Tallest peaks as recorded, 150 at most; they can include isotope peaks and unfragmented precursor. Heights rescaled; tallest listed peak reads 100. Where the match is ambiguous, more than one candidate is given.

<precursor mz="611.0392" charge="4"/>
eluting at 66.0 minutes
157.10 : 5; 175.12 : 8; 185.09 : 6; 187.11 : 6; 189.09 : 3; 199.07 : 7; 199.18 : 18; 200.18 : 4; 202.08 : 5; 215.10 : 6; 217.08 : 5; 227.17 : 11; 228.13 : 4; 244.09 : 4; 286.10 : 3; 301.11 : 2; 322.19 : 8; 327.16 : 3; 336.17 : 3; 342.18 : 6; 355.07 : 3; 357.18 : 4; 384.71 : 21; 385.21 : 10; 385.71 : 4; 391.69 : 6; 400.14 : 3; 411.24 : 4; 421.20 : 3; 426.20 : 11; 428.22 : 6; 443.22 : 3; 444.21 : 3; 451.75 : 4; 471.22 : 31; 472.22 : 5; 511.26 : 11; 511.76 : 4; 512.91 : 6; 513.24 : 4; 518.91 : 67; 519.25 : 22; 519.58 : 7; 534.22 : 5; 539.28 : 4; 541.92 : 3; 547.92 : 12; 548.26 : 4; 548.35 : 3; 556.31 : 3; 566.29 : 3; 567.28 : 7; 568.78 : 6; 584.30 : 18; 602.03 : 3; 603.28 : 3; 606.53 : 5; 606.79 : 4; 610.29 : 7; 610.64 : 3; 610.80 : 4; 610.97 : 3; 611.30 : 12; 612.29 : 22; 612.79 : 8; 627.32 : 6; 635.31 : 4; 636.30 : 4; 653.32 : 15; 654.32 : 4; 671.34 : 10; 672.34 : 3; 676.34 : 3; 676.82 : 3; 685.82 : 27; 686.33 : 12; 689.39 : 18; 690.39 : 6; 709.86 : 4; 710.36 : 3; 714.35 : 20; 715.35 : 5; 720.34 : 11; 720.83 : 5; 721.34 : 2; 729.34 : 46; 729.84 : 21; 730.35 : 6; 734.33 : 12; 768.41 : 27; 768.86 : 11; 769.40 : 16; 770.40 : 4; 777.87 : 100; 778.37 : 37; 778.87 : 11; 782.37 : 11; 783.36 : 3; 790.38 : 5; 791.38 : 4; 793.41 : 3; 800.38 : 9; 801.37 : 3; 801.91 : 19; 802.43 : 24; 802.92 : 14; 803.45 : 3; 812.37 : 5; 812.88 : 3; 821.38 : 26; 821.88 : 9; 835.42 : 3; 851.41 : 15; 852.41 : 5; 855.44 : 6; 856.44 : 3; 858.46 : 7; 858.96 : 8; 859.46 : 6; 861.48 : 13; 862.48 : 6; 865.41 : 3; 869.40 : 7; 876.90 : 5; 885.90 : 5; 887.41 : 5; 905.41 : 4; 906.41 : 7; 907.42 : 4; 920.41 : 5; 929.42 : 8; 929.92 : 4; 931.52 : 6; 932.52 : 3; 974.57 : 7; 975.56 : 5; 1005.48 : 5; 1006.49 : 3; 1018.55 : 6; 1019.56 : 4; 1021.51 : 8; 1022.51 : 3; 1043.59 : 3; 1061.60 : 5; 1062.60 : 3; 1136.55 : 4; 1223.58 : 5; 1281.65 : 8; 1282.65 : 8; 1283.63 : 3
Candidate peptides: {"[+57.0215]-LGNELSESPSFSDGLHSSEHVR": "favoured"}
Annotated peaks:
175.12  y1
411.24  y3
627.32  y5
714.35  y6
851.41  y7
426.20  y7 2+
1021.51  y9
511.26  y9 2+
1136.55  y10
568.78  y10 2+
1223.58  y11
685.82  y12 2+
729.34  y13 2+
777.87  y14 2+
518.91  y14 3+
821.38  y15 2+
547.92  y15 3+
885.90  y16 2+
929.42  y17 2+
228.13  b2
342.18  b3
471.22  b4
584.30  b5
671.34  b6
800.38  b7
887.41  b8
603.28  y11-H2O 2+
676.82  y12-H2O 2+
720.34  y13-H2O 2+
768.86  y14-H2O 2+
812.37  y15-H2O 2+
876.90  y16-H2O 2+
920.41  y17-H2O 2+
566.29  b5-H2O
567.28  b5-NH3
653.32  b6-H2O
782.37  b7-H2O
869.40  b8-H2O
443.22  a4
556.31  a5
606.53  precursor-H2O 4+
606.79  precursor-NH3 4+
157.10  int. SP-CO
185.09  int. SP
189.09  int. SE-CO
199.07  int. SE-H2O
217.08  int. SE
244.09  int. NE
301.11  int. GNE
357.18  int. NEL
444.21  int. NELS
534.22  int. PSFSD
472.22  b4 isotope
511.76  y9 2+ isotope
519.25  y14 3+ isotope
519.58  y14 3+ 2nd isotope
548.26  y15 3+ isotope
672.34  b6 isotope
686.33  y12 2+ isotope
715.35  y6 isotope
720.83  y13-H2O 2+ isotope
721.34  y13-H2O 2+ 2nd isotope
729.84  y13 2+ isotope
730.35  y13 2+ 2nd isotope
778.37  y14 2+ isotope
778.87  y14 2+ 2nd isotope
783.36  b7-H2O isotope
812.88  y15-H2O 2+ isotope
821.88  y15 2+ isotope
852.41  y7 isotope
929.92  y17 2+ isotope
1022.51  y9 isotope

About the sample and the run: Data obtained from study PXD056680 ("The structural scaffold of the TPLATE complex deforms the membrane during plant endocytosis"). The sample was taken from Arabidopsis thaliana. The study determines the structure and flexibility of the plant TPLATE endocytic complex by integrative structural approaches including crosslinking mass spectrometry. Digested with trypsin.